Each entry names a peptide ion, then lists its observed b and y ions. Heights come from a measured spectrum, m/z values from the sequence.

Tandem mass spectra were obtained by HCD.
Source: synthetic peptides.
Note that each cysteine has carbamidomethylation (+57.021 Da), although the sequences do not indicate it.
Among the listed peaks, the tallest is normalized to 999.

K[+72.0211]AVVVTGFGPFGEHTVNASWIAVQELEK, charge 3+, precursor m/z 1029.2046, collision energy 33
147.11: 109 y1
272.16: 510 b2
276.16: 34 y2
371.23: 999 b3
389.24: 109 y3
470.30: 201 b4
518.28: 119 y4
569.37: 39 b5
646.34: 193 y5
745.41: 107 y6
816.45: 196 y7
929.53: 91 y8
1028.58: 70 b10
1078.04: 74 y19++
1106.56: 105 y20++
1115.61: 44 y9
1180.09: 41 y21++
1202.64: 66 y10
1208.60: 135 y22++
1220.64: 29 b23++
1259.12: 286 y23++
1273.68: 32 y11
1308.66: 237 y24++
1358.19: 120 y25++
1387.72: 136 y12
1405.73: 35 b26++
1407.73: 101 y26++
1486.79: 43 y13
1587.84: 81 y14
1724.90: 39 y15
1910.96: 31 y17

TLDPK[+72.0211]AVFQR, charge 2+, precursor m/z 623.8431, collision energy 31
175.12: 205 y1
215.14: 546 b2
303.18: 46 y2
330.17: 228 b3
399.22: 19 b7++
410.74: 37 y6++
450.25: 154 y3
459.26: 999 y7++
516.78: 91 y8++
549.31: 176 y4
620.35: 369 y5
698.37: 24 b6
797.44: 8 b7
820.47: 140 y6
917.52: 768 y7
1032.55: 399 y8

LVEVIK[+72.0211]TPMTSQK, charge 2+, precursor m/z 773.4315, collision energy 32
147.11: 529 y1
213.16: 960 b2
275.17: 83 y2
342.20: 828 b3
362.20: 64 y3
428.26: 17 b7++
441.27: 548 b4
463.25: 329 y4
496.76: 63 y8++
542.31: 99 b9++
553.30: 36 y9++
554.35: 53 b5
594.29: 71 y5
667.36: 11 y11++
691.34: 999 y6
792.39: 947 y7
855.52: 26 b7
992.51: 465 y8
1105.59: 538 y9
1204.66: 153 y10
1333.70: 137 y11

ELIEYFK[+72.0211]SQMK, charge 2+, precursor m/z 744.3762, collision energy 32
147.11: 258 y1
243.13: 999 b2
278.15: 178 y2
356.22: 75 b3
406.21: 101 y3
420.72: 45 y6++
485.26: 59 b4
493.24: 257 y4
541.77: 56 b8++
693.36: 410 y5
840.43: 384 y6
1003.49: 368 y7
1132.53: 222 y8
1210.60: 9 b9
1245.62: 125 y9

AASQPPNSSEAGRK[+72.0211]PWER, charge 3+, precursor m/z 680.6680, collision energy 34
143.08: 108 b2
175.12: 100 y1
230.11: 73 b3
358.17: 20 b4
536.29: 23 y8++
587.29: 24 y4
600.81: 9 y9++
644.33: 26 y10++
687.84: 40 y11++
744.86: 56 y12++
775.88: 6 b15++
787.41: 17 y5
793.39: 314 y13++
841.92: 999 y14++
905.95: 25 y15++
949.46: 56 y16++
984.98: 6 y17++
1071.57: 8 y8